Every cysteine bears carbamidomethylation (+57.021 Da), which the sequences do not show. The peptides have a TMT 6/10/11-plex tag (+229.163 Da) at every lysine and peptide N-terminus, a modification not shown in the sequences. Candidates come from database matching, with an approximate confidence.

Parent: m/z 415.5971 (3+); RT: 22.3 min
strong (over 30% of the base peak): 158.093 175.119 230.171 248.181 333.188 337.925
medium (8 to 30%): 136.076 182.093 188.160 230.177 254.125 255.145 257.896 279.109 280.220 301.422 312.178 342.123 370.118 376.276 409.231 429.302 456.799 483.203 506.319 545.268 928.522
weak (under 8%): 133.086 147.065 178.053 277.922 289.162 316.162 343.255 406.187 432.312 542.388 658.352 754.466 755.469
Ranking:
1. KLPDGTR: very strong, 98%
PTMs: only the fixed ones | Formula: C49[13C]8H99N13[15N]2O15 | Backbone bonds with an ion: 4 of 6 | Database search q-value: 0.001 | Taxon: Mus musculus | Observed mass: 1243.769 Da | Stretches of unproven order: P3-D4, G5-T6
Labelled peaks: 158.093 -> y1-17, 175.119 -> y1, 230.171 -> whole tag, 316.162 -> y3-17, 333.188 -> y3, 456.799 -> b4^2, 545.268 -> y5, 658.352 -> y6

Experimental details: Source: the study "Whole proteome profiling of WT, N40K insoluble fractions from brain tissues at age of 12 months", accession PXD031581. Source species: Mus musculus. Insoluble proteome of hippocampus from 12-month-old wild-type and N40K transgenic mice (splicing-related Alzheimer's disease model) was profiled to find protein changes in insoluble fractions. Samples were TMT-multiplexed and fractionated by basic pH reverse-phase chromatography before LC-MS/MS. Sample details: run type: fraction series; material: hippocampus; time: 12 months of age; extract: RIPA-insoluble fraction (8 M urea, 2% SDS); tmt mix: wild type and N40K transgenic; fraction: 15. Proteins were subjected to digestion with trypsin. Precursors were fragmented using HCD; instrument: Q Exactive HF.